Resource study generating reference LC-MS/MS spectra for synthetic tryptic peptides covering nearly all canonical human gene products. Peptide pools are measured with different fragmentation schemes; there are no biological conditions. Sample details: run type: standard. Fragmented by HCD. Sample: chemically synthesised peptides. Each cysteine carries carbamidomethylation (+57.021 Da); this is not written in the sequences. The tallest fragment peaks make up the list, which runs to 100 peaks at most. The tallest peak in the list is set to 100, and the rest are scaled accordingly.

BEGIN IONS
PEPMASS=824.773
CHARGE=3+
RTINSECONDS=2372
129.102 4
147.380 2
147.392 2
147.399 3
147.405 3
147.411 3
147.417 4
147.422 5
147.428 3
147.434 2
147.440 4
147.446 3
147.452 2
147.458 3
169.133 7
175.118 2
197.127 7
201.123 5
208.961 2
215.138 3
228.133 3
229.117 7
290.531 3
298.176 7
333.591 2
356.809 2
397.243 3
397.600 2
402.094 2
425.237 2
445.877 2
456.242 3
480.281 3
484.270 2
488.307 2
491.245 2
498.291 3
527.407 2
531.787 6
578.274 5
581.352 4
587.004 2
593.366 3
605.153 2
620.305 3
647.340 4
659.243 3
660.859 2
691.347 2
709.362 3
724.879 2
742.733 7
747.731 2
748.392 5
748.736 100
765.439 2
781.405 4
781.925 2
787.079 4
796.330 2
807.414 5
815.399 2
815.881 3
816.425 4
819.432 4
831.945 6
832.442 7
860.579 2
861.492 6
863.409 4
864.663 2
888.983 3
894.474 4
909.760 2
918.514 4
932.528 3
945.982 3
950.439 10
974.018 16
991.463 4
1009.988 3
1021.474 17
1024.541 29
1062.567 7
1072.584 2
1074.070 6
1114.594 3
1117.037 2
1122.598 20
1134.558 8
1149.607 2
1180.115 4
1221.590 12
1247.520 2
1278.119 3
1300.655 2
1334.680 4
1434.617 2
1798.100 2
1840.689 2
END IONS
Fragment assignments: 175.118 -> y1 +R, 581.352 -> y5, 894.474 -> y8 +PTD, 1062.567 -> y10 +PA, 531.787 -> y10²⁺, 724.879 -> y13²⁺ +EEK, 781.405 -> y14²⁺ +L, 831.945 -> y15²⁺ +T, 974.018 -> y18²⁺ +GNI, 1074.070 -> y20²⁺ +VT, 1122.598 -> y21²⁺ +P, 748.736 -> y21³⁺, 1180.115 -> y22²⁺ +D, 787.079 -> y22³⁺, 229.117 -> b2 +ID, 425.237 -> b4 +PV, 888.983 -> b17²⁺, 1024.541 -> b20²⁺ +DVG, 1149.607 -> b22²⁺ +LH, 201.123 -> a2, 298.176 -> a3, 397.243 -> a4, 832.442 -> y15²⁺ iso1
Leading candidate: IDPVTGNITLEEKPAPTDVGLHR, probability 99%
PTMs: none
Calculated monoisotopic mass: 2471.3020 Da
Explained intensity: 48%
Bond coverage: 14 of 22
Observed mass: 2471.297 Da